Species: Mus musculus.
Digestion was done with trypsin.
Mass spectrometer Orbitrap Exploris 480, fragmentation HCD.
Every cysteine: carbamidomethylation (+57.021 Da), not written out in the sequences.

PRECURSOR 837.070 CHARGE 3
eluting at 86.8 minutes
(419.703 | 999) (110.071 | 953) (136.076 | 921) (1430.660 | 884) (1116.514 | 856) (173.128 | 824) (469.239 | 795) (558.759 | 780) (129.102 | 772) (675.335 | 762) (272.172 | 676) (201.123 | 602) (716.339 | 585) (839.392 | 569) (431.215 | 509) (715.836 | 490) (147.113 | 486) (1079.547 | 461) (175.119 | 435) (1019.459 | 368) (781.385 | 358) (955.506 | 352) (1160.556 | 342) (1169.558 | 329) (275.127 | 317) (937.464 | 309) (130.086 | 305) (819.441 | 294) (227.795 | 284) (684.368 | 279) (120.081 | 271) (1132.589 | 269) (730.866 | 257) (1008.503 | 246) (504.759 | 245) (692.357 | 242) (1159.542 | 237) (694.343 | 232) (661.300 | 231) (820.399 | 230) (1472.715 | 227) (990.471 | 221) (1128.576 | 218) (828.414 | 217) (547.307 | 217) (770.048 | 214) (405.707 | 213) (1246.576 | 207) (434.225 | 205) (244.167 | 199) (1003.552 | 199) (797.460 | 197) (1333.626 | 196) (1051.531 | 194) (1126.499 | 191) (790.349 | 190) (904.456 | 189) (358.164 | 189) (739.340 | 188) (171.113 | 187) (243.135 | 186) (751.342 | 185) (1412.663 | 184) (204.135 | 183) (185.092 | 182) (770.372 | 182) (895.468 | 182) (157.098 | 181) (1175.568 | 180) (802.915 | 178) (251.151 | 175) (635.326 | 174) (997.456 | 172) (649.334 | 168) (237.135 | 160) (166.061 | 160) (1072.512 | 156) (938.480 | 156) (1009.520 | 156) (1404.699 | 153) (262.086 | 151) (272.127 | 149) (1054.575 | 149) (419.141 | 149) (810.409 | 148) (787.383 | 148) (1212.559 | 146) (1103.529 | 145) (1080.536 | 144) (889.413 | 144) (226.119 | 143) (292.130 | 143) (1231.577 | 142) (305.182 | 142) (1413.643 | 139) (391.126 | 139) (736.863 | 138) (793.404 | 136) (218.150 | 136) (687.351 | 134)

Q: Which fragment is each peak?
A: 147.11 is y1+, 204.14 is y2+, 305.18 is y3+, 434.23 is y4+, 547.31 is y5+, 684.37 is y6+, 797.46 is y7+, 1072.51 is y9+, 1159.54 is y10+, 1246.58 is y11+, 1333.63 is y12+, 1430.66 is y13+, 715.84 is y13++, 751.34 is y14++, 275.13 is b2+, 431.22 is b4+, 675.34 is b6+, 419.70 is b7++, 937.46 is b8+, 469.24 is b8++, 1008.50 is b9+, 504.76 is b9++, 1079.55 is b10+, 129.10 is y1-H2O+, 130.09 is y1-NH3+, 895.47 is y8-NH3+, 1412.66 is y13-H2O+, 1413.64 is y13-NH3+, 1080.54 is y20-H2O++, 820.40 is b7-H2O+, 790.35 is b15-H2O++, 157.10 is int. GV, 171.11 is int. VA, 185.09 is int. PS, 243.14 is int. LE, 251.15 is int. LH, 272.13 is int. PSS, 649.33 is int. PFYVAA, 110.07 is imm(H), 120.08 is imm(F), 136.08 is imm(Y), 716.34 is y13++ isotope

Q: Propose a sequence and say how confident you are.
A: HHGVPFYVAAPSSSCDLHLETGK (99%)

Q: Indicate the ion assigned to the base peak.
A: At m/z 419.703: b7++, corresponding to the first 7 residues (HHGVPFY), charge 2+.

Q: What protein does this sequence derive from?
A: Methylthioribose-1-phosphate isomerase (Mri1, Q9CQT1), residues 271 to 293.